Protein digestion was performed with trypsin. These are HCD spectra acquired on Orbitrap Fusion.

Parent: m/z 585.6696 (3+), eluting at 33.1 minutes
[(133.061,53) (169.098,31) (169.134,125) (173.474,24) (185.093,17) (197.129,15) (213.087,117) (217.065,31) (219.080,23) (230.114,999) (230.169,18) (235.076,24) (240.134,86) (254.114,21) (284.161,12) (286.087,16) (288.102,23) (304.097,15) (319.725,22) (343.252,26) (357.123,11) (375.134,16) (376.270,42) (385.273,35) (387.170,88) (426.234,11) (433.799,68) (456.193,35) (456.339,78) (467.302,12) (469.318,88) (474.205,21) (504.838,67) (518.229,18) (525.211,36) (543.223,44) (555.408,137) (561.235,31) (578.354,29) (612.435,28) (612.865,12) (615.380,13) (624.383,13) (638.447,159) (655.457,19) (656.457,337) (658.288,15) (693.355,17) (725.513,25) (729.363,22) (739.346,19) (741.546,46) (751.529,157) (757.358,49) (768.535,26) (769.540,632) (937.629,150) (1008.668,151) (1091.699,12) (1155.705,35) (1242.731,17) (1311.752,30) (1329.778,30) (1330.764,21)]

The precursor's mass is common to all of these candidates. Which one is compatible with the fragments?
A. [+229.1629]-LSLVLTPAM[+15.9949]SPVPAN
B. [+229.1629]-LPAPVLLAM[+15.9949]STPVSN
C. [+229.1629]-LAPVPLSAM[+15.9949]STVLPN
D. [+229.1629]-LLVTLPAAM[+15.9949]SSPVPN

[+229.1629]-LLVTLPAAM[+15.9949]SSPVPN, choice D. Series b and y, matched ions: 2 for A, 2 for B, 3 for C and 13 for D.

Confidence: confident, 99%
What each peak is: 133.06 y1 | 230.11 y2 | 426.23 y4 | 343.25 b1 | 456.34 b2 | 555.41 b3 | 656.46 b4 | 769.54 b5 | 937.63 b7 | 1008.67 b8 | 1155.71 b9 | 1242.73 b10 | 1329.78 b11 | 213.09 y2-NH3 | 638.45 b4-H2O | 751.53 b5-H2O | 1091.70 b9-CH4SO | 1311.75 b11-H2O | 741.55 a5 | 169.10 internal-PA | 169.13 internal-PV-CO | 185.09 internal-SP | 197.13 internal-PV | 217.07 internal-M[+15.9949]S-H2O | 219.08 internal-AM[+15.9949] | 235.08 internal-M[+15.9949]S | 240.13 internal-PAA | 284.16 internal-SPV | 387.17 internal-PAAM[+15.9949] | 474.21 internal-PAAM[+15.9949]S | 561.24 internal-PAAM[+15.9949]SS | 230.17 tag ion